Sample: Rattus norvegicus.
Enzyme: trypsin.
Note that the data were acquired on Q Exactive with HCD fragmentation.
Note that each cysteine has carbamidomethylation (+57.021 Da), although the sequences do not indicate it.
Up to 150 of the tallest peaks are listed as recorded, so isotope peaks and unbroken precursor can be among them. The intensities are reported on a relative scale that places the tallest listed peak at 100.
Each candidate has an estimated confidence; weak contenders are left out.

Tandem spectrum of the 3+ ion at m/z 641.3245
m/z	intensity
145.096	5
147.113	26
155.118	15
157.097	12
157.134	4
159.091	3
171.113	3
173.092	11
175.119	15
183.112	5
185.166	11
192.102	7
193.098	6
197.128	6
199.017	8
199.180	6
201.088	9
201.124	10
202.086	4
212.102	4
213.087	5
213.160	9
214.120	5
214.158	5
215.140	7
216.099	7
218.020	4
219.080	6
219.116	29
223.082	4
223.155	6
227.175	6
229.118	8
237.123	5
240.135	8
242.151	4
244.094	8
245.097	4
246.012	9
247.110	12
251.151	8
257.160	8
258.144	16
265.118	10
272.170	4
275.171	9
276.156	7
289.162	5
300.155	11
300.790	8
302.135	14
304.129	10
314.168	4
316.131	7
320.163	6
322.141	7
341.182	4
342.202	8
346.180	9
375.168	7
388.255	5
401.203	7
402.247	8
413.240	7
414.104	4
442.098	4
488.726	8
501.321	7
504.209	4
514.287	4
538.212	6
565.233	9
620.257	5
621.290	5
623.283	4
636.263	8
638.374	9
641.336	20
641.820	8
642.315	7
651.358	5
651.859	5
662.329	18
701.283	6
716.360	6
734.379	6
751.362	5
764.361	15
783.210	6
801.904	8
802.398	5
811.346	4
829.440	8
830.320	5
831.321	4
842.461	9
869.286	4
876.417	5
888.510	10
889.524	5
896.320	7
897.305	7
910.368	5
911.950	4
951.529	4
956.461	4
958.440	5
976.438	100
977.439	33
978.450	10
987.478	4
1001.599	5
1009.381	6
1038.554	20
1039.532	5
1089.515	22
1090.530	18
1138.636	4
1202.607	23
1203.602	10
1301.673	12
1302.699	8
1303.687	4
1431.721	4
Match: VGYTAEVLLPDKACEEK [near certain, 99%]
Modifications: only the fixed ones
Chemical formula: C84H136N20O29S
Bonds covered: 12 of 16
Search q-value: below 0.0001
Observed mass: 1920.952 Da
Stretches of unproven order: T4-E6, P10-D11, C14-E15
Assigned peaks: 147.113 is y1, 157.097 is b2, 258.144 is y2-H2O, 276.156 is y2, 300.155 is internal AEV, 302.135 is internal TAE, 304.129 is internal GYT-H2O, 320.163 is b3, 322.141 is internal GYT, 341.182 is internal PDK, 342.202 is internal EVL, 401.203 is internal TAEV, 413.240 is internal AEVL, 488.726 is y8^2, 565.233 is y4, 621.290 is b6, 636.263 is y5, 764.361 is y6, 801.904 is y14^2, 802.398 is y14^2 M+1, 911.950 is y16^2, 958.440 is y8-H2O, 976.438 is y8, 977.439 is y8 M+1, 978.450 is y8 M+2, 1089.515 is y9, 1202.607 is y10, 1203.602 is y10 M+1, 1301.673 is y11
Likely also present: M(+15.99)VVNEGADGGQSVYHIHLHVLGGR/4 at m/z 641.07, with 175.119 is y1, 247.110 is b2, 289.162 is y3, 346.180 is b3, 402.247 is y4, 638.374 is y6, 888.510 is y8, 1001.599 is y9